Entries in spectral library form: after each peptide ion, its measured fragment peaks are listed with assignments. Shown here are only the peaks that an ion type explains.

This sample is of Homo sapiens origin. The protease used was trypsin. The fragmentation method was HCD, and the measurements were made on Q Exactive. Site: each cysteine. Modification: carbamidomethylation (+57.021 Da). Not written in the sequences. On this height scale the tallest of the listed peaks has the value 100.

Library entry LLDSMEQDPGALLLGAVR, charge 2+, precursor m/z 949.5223
175.12	13	y1
199.18	10	a2
227.18	9	b2
274.19	3	y2
342.21	7	b3
402.25	14	y4
429.23	8	b4
463.16	3	DSME internal
515.34	9	y5
560.28	7	b5
628.42	6	y6
671.31	7	b6-H2O
735.39	4	y14++
741.51	8	y7
914.42	5	b8-H2O
932.43	14	b8
966.63	100	y10
1081.64	24	y11
1209.71	26	y12
1338.76	18	y13
1469.78	7	y14
1671.86	7	y16
Assignment confidence: firm, 99%

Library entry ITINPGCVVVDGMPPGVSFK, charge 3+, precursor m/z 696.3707
147.11	13	y1
187.15	9	a2
197.13	9	b2-H2O
215.14	31	b2
366.21	22	y7++
442.27	8	b4
634.36	24	y6
713.40	7	y7-H2O
731.42	100	y7
738.37	7	b7-H2O
756.38	15	b7
823.42	9	y16++
837.42	10	b8-H2O
838.43	11	b8-NH3
855.43	22	b8
919.46	16	y9
954.51	10	b9
1034.51	32	y10
1133.57	10	y11
Assignment confidence: firm, 99%

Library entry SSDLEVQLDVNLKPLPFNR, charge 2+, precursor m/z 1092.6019
175.12	20	y1
229.12	5	DL internal
242.19	12	LK internal
290.10	18	b3
403.19	11	b4
504.24	8	a5
514.22	12	b5-H2O
516.26	5	y4-NH3
532.23	29	b5
533.29	44	y4
613.30	9	b6-H2O
631.30	18	b6
743.43	100	y6
759.35	13	b7
777.44	8	y13++
826.98	9	y14++
871.53	29	y7
891.49	7	y15++
948.05	6	y16++
948.52	12	b17++
959.47	7	a9
984.60	9	y8
987.48	11	b9
1083.59	7	p-H2O++
1084.05	13	p-NH3++
1086.54	8	b10
1098.65	24	y9
1183.55	7	b11-NH3
1295.67	6	b12-H2O
1312.76	35	y11
1425.86	31	y12
1535.91	8	y13-H2O
1536.84	15	y13-NH3
1553.86	33	y13
1651.89	7	b15
Assignment confidence: firm, 99%